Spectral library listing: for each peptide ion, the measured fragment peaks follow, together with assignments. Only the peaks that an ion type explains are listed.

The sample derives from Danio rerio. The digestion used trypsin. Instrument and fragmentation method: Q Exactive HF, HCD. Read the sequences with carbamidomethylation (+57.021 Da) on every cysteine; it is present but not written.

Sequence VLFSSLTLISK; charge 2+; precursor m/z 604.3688
(120.081 : 466) imm F
(129.103 : 126) y1-H2O+
(130.086 : 56) y1-NH3+
(147.113 : 100) y1+
(185.165 : 1000) a2+
(201.124 : 67) int(SL)
(207.113 : 82) int(FS-CO)
(213.160 : 590) b2+
(233.165 : 81) int(LF-CO)
(234.146 : 123) y2+
(235.108 : 67) int(FS)
(261.160 : 54) int(LF)
(347.230 : 92) y3+
(460.314 : 69) y4+
(561.367 : 117) y5+
(674.444 : 80) y6+
(761.480 : 195) y7+
(848.512 : 426) y8+
(977.568 : 69) y9-H2O+
(995.579 : 734) y9+
(1108.657 : 71) y10+
Confidence: 99%

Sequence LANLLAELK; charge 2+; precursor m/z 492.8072
(129.103 : 1000) y1-H2O+
(130.087 : 399) y1-NH3+
(147.113 : 546) y1+
(157.134 : 674) a2+
(185.129 : 337) b2+
(573.361 : 467) y5+
(800.489 : 361) y7+
Confidence: 99%

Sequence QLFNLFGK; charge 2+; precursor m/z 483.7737
(120.081 : 1000) imm F
(129.103 : 249) y1-H2O+
(130.087 : 127) y1-NH3+
(147.113 : 227) y1+
(186.124 : 121) y2-H2O+
(204.135 : 460) y2+
(214.156 : 256) a2+
(224.140 : 135) b2-H2O+
(242.151 : 53) b2+
(262.119 : 235) int(FN)
(351.204 : 376) y3+
(371.209 : 48) b3-H2O+
(372.193 : 48) b3-NH3+
(375.203 : 140) int(LFN)
(464.287 : 189) y4+
(474.770 : 451) precursor-H2O++
(561.305 : 104) y5-NH3+
(578.332 : 261) y5+
(598.336 : 199) b5-H2O+
(708.373 : 84) y6-NH3+
(725.399 : 415) y6+
(745.404 : 66) b6-H2O+
(838.480 : 56) y7+
Confidence: 99%